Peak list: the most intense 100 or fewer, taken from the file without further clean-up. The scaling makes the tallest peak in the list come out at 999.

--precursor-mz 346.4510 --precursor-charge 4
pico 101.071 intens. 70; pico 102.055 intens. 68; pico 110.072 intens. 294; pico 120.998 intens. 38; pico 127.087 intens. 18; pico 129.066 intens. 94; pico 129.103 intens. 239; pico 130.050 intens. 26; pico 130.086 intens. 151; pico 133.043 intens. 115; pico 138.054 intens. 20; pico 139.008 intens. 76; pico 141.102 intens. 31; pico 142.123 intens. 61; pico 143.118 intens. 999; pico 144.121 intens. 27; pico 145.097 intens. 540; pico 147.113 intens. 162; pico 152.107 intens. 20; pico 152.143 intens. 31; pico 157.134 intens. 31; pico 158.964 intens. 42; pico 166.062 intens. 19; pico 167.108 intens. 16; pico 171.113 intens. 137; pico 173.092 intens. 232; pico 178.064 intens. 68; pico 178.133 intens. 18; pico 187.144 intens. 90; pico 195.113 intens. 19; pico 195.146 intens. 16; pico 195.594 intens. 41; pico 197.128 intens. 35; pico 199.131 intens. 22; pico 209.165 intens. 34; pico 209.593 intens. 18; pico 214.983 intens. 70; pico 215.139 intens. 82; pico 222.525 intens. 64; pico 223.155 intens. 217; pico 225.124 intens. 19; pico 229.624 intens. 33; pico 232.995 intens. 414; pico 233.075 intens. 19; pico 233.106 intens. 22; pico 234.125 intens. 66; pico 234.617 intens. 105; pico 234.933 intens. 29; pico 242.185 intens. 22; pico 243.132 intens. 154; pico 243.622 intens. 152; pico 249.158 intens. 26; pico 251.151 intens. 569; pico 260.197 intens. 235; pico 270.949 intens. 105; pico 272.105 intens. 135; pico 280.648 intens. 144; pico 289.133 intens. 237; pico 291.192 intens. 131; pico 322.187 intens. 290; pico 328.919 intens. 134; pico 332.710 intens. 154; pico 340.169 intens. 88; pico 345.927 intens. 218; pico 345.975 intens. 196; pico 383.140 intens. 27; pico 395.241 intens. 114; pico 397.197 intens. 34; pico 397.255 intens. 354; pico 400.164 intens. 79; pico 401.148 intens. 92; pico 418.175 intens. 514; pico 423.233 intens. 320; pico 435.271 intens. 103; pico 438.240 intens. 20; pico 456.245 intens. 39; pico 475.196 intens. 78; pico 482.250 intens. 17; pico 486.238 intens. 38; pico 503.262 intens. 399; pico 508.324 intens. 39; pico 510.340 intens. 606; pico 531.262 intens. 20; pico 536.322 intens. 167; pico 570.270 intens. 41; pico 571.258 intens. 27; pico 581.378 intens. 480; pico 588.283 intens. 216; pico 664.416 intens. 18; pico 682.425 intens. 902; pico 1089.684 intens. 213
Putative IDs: {"C[+57.0215]KELGITALHIK": "almost certain, 99%"}
Molecular formula: C61H107N17O17S | Error: -0.2 ppm | Bond coverage: 10 of 11 | Stretches of unproven order: C1-K2
Ions assigned: imm(E) 102.055 | imm(H) 110.072 | y1-H2O 129.103 | y1-NH3 130.086 | a1 133.043 | y1 147.113 | y3++ 199.131 | b3++ 209.593 | y2-H2O 242.185 | y2 260.197 | b2-NH3 272.105 | b2 289.133 | y5++ 291.192 | internal ALH 322.187 | y6-H2O++ 332.710 | y3 397.255 | b3-H2O 400.164 | b3-NH3 401.148 | b3 418.175 | internal TALH 423.233 | internal ALHI 435.271 | a4 503.262 | y4 510.340 | b4 531.262 | b5-H2O 570.270 | b5-NH3 571.258 | y5 581.378 | b5 588.283 | y6-H2O 664.416 | y6 682.425

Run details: The sample material stems from Verticillium dahliae JR2. Sample details: strain: JR2; material: mycelium; medium: simulated xylem medium; time: 2 days; extract: GFP pull-down eluate. The peptides result from digestion with trypsin. MS used: Q Exactive HF. Fragments with a clear isotope pattern were recalculated as singly charged ions.